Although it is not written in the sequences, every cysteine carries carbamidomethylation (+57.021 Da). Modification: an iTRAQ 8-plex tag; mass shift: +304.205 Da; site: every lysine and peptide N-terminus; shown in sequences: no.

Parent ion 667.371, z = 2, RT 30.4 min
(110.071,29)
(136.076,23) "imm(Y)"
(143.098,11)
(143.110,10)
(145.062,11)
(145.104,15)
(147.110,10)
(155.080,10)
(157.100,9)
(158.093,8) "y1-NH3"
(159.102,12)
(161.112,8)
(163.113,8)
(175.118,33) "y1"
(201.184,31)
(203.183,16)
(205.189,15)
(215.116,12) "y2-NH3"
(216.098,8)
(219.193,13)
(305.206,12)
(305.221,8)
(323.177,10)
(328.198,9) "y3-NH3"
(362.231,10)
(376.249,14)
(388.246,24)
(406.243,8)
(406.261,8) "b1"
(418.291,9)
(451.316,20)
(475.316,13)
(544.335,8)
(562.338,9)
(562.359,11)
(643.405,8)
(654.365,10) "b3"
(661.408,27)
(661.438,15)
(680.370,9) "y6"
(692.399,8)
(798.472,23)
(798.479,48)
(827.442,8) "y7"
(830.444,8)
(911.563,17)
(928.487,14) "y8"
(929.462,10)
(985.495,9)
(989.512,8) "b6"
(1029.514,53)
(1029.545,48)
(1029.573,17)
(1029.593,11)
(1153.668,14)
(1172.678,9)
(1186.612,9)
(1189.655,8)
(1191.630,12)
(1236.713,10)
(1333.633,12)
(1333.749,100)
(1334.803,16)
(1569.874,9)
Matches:
1) TTFYTALGR	0.90
Modified residues: only the fixed ones | Chemical formula: C54[13C]7H96N15[15N]O17 | Intensity explained: 14% | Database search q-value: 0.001 | From protein: Importin N-terminal domain-containing protein (XPO7, A0ABI7Z9S0) | Protein positions: 667-675 | Measured neutral mass: 1332.727 Da | Order not shown by the fragments: Y4-A6, L7-G8

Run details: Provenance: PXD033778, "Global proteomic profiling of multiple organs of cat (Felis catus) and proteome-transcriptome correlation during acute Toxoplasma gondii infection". Organism of origin: Felis catus. Recorded for this sample: time: 7 days post-infection. Enzyme used for proteolysis: trypsin. Run on TripleTOF 5600.